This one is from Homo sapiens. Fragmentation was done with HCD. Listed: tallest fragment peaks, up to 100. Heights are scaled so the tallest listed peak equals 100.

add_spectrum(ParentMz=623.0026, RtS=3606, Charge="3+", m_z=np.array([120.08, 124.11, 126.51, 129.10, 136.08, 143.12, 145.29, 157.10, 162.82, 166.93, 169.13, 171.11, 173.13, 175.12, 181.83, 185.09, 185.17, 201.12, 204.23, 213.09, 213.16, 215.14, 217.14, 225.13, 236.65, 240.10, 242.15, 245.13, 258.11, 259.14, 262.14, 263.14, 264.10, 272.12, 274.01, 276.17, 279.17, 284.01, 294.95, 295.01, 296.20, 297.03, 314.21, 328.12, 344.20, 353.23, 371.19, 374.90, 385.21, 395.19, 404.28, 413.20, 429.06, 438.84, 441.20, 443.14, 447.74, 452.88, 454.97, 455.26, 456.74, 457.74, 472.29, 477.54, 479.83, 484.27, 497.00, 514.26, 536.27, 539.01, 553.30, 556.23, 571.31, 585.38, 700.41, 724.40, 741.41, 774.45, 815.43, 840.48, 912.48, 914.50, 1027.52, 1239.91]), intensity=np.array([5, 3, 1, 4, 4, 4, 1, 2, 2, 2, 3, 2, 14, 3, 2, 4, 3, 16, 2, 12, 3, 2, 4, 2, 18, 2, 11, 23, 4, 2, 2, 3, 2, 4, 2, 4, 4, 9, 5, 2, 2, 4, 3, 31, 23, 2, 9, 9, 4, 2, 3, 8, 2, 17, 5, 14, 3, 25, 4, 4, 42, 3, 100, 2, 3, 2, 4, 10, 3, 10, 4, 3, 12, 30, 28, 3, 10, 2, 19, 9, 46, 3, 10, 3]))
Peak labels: y1 +R (175.12), y2 +T (276.17), y4 +PV (472.29), y4^2+ (236.65), y5 +L (585.38), y6 +D (700.41), y7 +D (815.43), y8 +P (912.48), y8^2+ (456.74), y9 +D (1027.52), y9^2+ (514.26), b2 +SL (201.12), b3 +L (314.21), b5 +QE (571.31), b7 +LG (741.41), b8 +V (840.48), y2-NH3 (259.14), y4-NH3 (455.26), y8-H2O^2+ (447.74), b3-H2O (296.20), b5-H2O (553.30), b7-NH3 (724.40), a2 (173.13), int GV-CO (129.10), int LG-CO (143.12), int GV (157.10), int LG (171.11), int DP-CO (185.09), int DP (213.09), int QE-H2O (240.10), int LQ (242.15), int QE (258.11), int GVD (272.12), int DPD (328.12), int LQE (371.19), int LGVD (385.21), int PDDL (441.20), int DPDD (443.14)
Possible sequences: {"SLLQELGVDPDDLPVTR": "firm"}
Modifications: none
Elemental formula: C81H135N21O29
Monoisotopic mass: 1865.9735 Da
Precursor error: +6.7 ppm
Share of listed intensity explained: 69%
Precursor neutral mass: 1865.986 Da
Residues the ladder does not order: S1-L2, Q4-E5, L6-G7, P14-V15